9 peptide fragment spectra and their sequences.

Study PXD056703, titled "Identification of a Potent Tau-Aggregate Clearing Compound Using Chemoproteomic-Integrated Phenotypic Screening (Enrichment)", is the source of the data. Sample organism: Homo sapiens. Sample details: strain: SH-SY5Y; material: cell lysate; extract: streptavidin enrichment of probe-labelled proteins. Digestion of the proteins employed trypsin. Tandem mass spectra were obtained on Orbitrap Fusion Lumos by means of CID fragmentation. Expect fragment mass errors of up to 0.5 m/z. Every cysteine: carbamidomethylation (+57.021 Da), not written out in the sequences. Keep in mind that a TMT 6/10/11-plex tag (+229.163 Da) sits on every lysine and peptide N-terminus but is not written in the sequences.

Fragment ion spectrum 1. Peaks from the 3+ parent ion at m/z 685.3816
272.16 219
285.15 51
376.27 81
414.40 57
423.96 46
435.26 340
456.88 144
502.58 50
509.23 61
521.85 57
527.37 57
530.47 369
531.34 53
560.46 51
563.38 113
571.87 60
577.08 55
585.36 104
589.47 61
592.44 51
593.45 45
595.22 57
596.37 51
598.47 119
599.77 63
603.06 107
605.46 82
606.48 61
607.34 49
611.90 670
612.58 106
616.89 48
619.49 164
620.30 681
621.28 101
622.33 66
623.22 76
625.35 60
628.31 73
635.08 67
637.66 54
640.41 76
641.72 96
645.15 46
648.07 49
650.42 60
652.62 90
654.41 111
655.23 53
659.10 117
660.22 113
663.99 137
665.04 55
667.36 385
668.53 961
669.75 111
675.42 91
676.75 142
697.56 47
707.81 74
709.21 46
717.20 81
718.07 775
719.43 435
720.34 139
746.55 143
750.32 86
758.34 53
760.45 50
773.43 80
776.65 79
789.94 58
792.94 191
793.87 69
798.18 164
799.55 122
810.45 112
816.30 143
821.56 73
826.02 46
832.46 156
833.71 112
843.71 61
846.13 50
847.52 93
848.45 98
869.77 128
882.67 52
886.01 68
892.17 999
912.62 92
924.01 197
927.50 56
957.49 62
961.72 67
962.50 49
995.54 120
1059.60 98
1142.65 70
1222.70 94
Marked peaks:
y2	272.16
y3	435.26
y4	563.38
y5	620.30
y6	719.43
y7	832.46
y8	995.54
y9	1142.65
y9++	571.87
y10++	628.31
b2	414.40
b3	527.37
b4	598.47
b6	799.55
b7	912.62
b8	1059.60
b8++	530.47
b9	1222.70
b9++	611.90
b10++	668.53
b11++	718.07
b12++	746.55
b13++	810.45
b14++	892.17
b5-H2O	667.36
b9-H2O++	603.06
y5 M+1	621.28
y6 M+1	720.34
Suggested sequence: AIIASNIM[Oxidation]YIVGQYPR
Estimated probability: 0.99
Close rivals: nothing close

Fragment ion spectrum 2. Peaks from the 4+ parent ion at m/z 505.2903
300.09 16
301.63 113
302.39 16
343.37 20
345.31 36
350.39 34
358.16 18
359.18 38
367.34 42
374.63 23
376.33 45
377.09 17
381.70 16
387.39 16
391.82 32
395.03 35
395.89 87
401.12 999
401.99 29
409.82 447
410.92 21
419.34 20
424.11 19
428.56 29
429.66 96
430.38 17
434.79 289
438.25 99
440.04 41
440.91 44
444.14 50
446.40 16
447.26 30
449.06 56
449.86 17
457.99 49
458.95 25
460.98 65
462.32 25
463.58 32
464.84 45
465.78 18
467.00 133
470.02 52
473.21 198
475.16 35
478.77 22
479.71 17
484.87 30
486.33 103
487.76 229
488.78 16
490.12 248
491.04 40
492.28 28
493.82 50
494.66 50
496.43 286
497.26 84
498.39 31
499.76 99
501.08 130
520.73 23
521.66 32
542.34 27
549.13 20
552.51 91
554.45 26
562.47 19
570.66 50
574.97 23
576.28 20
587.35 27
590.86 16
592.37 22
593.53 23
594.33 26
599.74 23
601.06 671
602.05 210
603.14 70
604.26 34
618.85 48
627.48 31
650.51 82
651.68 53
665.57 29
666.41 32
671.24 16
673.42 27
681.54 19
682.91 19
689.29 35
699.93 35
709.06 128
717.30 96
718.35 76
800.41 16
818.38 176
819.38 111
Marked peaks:
y3++	301.63
y6++	552.51
y7++	601.06
y8+++	434.79
b5	717.30
b6	818.38
b6++	409.82
b10++	709.06
a3	473.21
y7+++ or b6-H2O++	401.12
b6 M+1	819.38
Suggested sequence: AAESETPGKSPEK
Estimated probability: 0.98
Close rivals: nothing close

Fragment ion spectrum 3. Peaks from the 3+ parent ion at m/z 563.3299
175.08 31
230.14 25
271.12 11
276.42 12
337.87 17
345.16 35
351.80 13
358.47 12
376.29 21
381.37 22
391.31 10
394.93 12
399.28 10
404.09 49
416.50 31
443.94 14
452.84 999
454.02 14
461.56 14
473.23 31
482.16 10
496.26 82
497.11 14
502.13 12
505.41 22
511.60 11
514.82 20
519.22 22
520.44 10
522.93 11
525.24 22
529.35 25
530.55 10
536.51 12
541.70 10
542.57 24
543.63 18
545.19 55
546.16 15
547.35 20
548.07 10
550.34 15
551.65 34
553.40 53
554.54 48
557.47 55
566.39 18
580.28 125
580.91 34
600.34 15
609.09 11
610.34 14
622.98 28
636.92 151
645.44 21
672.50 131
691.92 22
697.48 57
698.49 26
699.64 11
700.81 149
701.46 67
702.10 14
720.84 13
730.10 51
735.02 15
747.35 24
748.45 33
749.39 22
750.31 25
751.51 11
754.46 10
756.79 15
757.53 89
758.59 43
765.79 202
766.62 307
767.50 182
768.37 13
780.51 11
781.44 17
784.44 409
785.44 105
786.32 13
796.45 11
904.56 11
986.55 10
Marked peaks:
y1	175.08
y4	529.35
y6	697.48
y7	784.44
y10++	672.50
b1	345.16
b4++	452.84
b5++	496.26
b7++	580.28
b8++	636.92
b9++	700.81
b10++	757.53
precursor-H2O+++	557.47
y6 M+1	698.49
y7 M+1	785.44
Suggested sequence: DKSDSPAIQLR
Estimated probability: 0.99
Close rivals: nothing close

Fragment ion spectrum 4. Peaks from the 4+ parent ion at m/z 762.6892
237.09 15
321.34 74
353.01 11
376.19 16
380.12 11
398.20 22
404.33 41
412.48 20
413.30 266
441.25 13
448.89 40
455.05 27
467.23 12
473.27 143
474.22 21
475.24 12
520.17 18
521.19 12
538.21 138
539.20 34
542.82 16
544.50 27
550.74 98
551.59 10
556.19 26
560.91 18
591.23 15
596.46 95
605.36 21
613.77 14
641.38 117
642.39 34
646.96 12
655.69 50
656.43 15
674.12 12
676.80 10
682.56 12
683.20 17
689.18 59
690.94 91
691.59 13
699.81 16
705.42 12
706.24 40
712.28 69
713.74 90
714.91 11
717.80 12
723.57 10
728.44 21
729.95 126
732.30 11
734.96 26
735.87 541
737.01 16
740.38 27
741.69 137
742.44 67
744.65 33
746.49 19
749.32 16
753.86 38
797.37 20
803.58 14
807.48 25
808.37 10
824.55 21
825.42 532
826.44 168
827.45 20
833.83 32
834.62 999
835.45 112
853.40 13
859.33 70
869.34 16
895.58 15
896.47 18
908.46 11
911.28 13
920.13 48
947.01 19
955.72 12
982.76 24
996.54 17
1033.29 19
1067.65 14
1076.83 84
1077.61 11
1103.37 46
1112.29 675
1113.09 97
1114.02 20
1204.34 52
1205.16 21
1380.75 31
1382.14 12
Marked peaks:
y2	473.27
y3	544.50
y4	641.38
y4++	321.34
y5	728.44
y6	825.42
y6++	413.30
y7++	448.89
y12	1380.75
y12++	690.94
y14++	920.13
b2	398.20
b4	596.46
b12++	834.62
b15++	982.76
b17++	1076.83
b18++	1112.29
b20++	1204.34
y6-H2O	807.48
y2 M+1	474.22
y6-H2O M+1	808.37
y6 M+1	826.44
Suggested sequence: APPTLQAETATKPQATSAPSPAPK
Estimated probability: 0.99
Close rivals: nothing close

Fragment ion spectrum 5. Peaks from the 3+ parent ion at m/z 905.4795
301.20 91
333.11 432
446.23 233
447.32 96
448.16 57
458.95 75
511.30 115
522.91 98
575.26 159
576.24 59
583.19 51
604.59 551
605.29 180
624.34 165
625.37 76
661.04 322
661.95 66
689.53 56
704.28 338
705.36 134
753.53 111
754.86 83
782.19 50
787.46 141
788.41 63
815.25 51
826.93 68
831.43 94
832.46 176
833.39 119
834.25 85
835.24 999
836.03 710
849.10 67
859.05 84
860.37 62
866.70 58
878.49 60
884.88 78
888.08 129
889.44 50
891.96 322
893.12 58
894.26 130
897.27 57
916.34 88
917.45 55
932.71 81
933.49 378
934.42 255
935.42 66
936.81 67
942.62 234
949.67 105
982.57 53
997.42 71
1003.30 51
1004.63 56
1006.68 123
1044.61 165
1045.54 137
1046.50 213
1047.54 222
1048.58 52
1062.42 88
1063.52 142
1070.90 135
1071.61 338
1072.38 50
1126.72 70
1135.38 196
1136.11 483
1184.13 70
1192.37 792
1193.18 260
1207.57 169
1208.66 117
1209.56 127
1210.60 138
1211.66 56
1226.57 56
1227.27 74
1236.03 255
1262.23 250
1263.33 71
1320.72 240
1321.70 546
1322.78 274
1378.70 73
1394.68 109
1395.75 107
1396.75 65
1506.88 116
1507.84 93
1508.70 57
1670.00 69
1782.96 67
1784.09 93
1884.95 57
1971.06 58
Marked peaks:
y3	333.11
y4	446.23
y5	575.26
y6	704.28
y7	832.46
y8	933.49
y9	1046.50
y10	1209.56
y10++	605.29
y12	1394.68
y13++	754.86
b1	301.20
b3	511.30
b4	624.34
b5	787.46
b7	1044.61
b7++	522.91
b9	1320.72
b11++	753.53
b12++	835.24
b13++	891.96
b16++	1070.90
b17++	1135.38
y8-NH3 or b6	916.34
b8 or y20++	1207.57
y4 M+1	447.32
y5 M+1	576.24
b4 M+1	625.37
y6 M+1	705.36
b5 M+1	788.41
y7 M+1	833.39
y8 M+1	934.42
b7 M+1	1045.54
y12 M+1	1395.75
Suggested sequence: APLLYEQYIGQYLTQEELSAR
Estimated probability: 0.99
Close rivals: nothing close

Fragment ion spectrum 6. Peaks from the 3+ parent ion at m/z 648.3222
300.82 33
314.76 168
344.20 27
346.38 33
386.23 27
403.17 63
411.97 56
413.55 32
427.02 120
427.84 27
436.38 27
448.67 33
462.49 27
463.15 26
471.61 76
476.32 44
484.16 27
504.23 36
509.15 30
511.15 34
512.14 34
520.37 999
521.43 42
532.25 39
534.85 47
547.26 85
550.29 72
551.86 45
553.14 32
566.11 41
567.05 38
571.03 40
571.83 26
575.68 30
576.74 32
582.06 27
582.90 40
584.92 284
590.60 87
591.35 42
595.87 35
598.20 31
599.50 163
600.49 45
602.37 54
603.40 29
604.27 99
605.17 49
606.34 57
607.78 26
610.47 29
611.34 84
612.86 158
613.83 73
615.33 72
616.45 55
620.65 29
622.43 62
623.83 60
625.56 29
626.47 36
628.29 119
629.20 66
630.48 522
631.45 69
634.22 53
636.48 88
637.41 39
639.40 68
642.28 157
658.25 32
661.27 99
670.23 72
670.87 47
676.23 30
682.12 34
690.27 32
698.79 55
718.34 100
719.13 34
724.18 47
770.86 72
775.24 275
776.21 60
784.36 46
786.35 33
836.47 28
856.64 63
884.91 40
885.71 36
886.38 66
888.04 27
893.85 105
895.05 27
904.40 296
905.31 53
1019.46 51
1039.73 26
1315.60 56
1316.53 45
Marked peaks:
y5	403.17
y7	547.26
y8	604.27
y9	661.27
y10	718.34
y11	775.24
y12	904.40
y13	1019.46
y16	1315.60
y16++	658.25
b1	386.23
b3	628.29
b3++	314.76
b7++	520.37
b8++	584.92
b18++	884.91
b3-NH3	611.34
b5-NH3	836.47
y8 M+1	605.17
y11 M+1	776.21
y12 M+1	905.31
y16 M+1	1316.53
Suggested sequence: RLEPQADEGGGGGSGGGGR
Estimated probability: 0.99
Close rivals: nothing close

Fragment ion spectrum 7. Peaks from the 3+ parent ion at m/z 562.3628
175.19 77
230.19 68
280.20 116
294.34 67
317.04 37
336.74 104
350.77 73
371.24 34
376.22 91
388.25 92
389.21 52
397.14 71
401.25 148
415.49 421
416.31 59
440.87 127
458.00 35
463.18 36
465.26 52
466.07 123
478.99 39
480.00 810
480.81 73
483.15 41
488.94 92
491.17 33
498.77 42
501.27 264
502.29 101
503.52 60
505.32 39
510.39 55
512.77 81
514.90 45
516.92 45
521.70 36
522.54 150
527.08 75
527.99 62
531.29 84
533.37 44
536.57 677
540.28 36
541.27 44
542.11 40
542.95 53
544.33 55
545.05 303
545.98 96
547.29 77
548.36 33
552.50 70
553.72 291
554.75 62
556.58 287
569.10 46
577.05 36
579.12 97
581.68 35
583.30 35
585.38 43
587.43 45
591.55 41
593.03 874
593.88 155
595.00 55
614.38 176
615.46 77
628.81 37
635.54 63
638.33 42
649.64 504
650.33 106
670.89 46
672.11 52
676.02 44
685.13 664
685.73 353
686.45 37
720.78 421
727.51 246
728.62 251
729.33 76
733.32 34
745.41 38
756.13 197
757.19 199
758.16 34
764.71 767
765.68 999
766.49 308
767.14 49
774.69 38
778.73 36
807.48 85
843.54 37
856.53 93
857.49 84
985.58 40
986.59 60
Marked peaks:
y1	175.19
y4	388.25
y5	501.27
y6	614.38
y7	727.51
y8	856.53
y9	985.58
b1	587.43
b3++	415.49
b4++	480.00
b5++	536.57
b6++	593.03
b7++	649.64
b8++	685.13
b9++	720.78
b10++	756.13
precursor-H2O+++	556.58
y5 M+1	502.29
y6 M+1	615.46
Suggested sequence: KLEELLLAAAR
Estimated probability: 0.99
Close rivals: nothing close

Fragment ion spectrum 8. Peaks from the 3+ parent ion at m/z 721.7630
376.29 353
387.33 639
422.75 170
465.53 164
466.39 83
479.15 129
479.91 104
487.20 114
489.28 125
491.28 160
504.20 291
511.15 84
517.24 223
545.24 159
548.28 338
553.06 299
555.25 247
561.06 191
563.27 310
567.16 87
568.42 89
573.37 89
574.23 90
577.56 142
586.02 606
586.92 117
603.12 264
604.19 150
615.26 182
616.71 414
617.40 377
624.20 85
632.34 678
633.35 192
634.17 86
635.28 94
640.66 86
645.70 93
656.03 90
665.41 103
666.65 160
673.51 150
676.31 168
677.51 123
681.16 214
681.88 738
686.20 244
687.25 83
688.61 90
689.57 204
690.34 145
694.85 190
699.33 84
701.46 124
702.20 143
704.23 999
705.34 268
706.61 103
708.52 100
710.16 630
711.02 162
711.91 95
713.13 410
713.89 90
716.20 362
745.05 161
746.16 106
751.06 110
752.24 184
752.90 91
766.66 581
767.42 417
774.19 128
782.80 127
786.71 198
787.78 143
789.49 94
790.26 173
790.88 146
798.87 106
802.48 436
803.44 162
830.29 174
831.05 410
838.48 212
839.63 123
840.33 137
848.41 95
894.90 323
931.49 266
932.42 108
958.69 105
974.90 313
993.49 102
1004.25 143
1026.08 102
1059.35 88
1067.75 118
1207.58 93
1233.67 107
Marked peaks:
y1	376.29
y2	504.20
y3	632.34
y5	802.48
y6	931.49
b3++	387.33
b4++	422.75
b6++	553.06
b7++	616.71
b8++	681.88
b9++	710.16
b10++	766.66
b12++	894.90
y3 M+1	633.35
y5 M+1	803.44
y6 M+1	932.42
Suggested sequence: KADAIFQEGIQQK
Estimated probability: 0.99
Close rivals: nothing close

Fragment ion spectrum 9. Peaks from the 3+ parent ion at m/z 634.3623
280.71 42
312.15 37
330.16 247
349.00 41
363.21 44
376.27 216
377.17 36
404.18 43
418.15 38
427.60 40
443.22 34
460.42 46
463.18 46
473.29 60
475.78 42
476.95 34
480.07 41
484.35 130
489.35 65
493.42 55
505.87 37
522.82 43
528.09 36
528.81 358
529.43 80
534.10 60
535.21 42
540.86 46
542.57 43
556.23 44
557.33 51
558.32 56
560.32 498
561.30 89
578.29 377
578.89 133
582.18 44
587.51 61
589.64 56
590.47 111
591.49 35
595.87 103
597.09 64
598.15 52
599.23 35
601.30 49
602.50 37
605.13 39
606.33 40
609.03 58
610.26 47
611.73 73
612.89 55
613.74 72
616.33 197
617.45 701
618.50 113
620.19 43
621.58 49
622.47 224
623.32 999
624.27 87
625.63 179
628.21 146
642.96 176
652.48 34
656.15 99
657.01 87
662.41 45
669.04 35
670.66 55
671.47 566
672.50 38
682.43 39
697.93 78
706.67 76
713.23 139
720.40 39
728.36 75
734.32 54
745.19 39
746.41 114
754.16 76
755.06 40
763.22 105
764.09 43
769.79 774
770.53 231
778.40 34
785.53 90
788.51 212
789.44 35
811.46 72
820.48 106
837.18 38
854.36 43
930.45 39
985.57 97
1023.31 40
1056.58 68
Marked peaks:
y1	376.27
y3	560.32
y4	617.45
y5	746.41
b4	558.32
b7	785.53
b9	985.57
b10	1056.58
b10++	528.81
b11++	578.29
b12++	642.96
b13++	671.47
b9-H2O++	484.35
y1 M+1	377.17
y3 M+1	561.30
y4 M+1	618.50
Suggested sequence: EAGAGGLSIAVEGPSK
Estimated probability: 0.99
Close rivals: nothing close